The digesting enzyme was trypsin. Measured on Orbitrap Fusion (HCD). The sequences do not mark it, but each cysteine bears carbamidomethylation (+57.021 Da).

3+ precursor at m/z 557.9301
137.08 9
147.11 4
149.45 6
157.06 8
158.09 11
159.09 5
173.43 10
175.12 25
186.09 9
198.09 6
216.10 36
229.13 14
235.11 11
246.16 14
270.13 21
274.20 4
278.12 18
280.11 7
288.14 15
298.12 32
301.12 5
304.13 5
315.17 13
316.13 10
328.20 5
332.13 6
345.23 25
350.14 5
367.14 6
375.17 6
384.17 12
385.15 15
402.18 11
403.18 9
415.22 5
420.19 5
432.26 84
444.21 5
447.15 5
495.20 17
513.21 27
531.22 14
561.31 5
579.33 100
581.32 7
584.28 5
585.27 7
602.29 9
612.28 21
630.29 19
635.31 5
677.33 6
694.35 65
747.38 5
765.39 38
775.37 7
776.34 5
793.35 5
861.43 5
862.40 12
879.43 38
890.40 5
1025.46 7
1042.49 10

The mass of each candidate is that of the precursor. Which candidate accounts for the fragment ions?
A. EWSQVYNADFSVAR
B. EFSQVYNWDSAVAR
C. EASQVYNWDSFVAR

EWSQVYNADFSVAR, choice A. For the b and y ions, the match counts are 14 for A, 3 for B and 5 for C.

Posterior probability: 99%
Assignments: y1 = 175.12 | y2 = 246.16 | y3 = 345.23 | y4 = 432.26 | y5 = 579.33 | y6 = 694.35 | y7 = 765.39 | y8 = 879.43 | y9 = 1042.49 | y11^2 = 635.31 | b2 = 316.13 | b4 = 531.22 | b5 = 630.29 | b6 = 793.35 | y1-NH3 = 158.09 | y2-NH3 = 229.13 | y3-NH3 = 328.20 | y5-H2O = 561.31 | y6-NH3 = 677.33 | y7-H2O = 747.38 | y8-H2O = 861.43 | y8-NH3 = 862.40 | y9-NH3 = 1025.46 | b2-H2O = 298.12 | b3-H2O = 385.15 | b4-H2O = 513.21 | b5-H2O = 612.28 | a2 = 288.14 | a3 = 375.17 | internal NA = 186.09 | internal SQ-H2O = 198.09 | internal SQ = 216.10 | internal FS = 235.11 | internal YN = 278.12 | internal NAD = 301.12 | internal SQV = 315.17 | internal DFS-H2O = 332.13 | internal DFS = 350.14 | internal WSQ-H2O = 384.17 | internal WSQ = 402.18 | W immonium = 159.09